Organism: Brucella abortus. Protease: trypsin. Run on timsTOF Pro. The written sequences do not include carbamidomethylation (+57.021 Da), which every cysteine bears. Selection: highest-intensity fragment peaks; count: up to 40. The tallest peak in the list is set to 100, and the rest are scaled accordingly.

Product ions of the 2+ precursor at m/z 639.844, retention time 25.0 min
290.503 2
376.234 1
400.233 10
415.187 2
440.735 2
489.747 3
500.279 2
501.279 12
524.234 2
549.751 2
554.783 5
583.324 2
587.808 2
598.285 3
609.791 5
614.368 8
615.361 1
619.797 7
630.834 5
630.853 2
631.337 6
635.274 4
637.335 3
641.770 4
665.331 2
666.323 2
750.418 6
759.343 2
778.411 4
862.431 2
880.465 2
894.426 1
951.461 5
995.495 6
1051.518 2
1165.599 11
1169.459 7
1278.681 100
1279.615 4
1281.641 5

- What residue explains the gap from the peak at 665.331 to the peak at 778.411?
  The separation is 113.080, consistent with leucine or isoleucine (L/I) at residue mass 113.084.

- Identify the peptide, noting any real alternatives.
  LGLDEHLTPQR
Confidence: confident

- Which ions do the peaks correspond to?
  y3 = 400.23; y7++ = 440.74; y4 = 501.28; y5 = 614.37; prec-H2O++ = 630.83; prec-NH3++ = 631.34; a6 = 637.34; b6 = 665.33; a7 = 750.42; b7 = 778.41; y7 = 880.47; y8 = 995.50; y10 = 1165.60; prec = 1278.68

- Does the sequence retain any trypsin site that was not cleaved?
  None present.